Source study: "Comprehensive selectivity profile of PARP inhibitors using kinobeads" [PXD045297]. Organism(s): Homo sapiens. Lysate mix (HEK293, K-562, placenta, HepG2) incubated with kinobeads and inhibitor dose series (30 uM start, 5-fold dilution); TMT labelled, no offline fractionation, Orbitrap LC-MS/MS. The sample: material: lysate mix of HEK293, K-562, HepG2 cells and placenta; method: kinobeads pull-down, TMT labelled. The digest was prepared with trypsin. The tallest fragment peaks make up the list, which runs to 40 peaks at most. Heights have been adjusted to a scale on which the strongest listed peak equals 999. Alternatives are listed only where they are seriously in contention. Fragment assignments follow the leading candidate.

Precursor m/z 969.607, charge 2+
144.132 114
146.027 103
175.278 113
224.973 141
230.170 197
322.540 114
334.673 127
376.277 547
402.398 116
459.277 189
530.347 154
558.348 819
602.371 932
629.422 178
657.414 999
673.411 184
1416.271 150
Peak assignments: 230.170 (intact tag), 376.277 (y1), 459.277 (b3), 558.348 (b4), 602.371 (y3), 629.422 (a5), 657.414 (b5), 673.411 (y4)
Proposed sequence: (tmt)-GATVVPIVSVLAPEK(tmt)
Reliability: 0.90
Close rivals: -
Chemical formula: C84[13C]8H158N18[15N]2O24
Calculated mass: 1937.1967 Da
Bond coverage: 6 of 14
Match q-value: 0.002
From protein: eIF-2-alpha kinase GCN2 (EIF2AK4, Q9P2K8)
Position in protein: 1527-1541
Residues the ladder does not order: G1-T3, P6-L11, P13-E14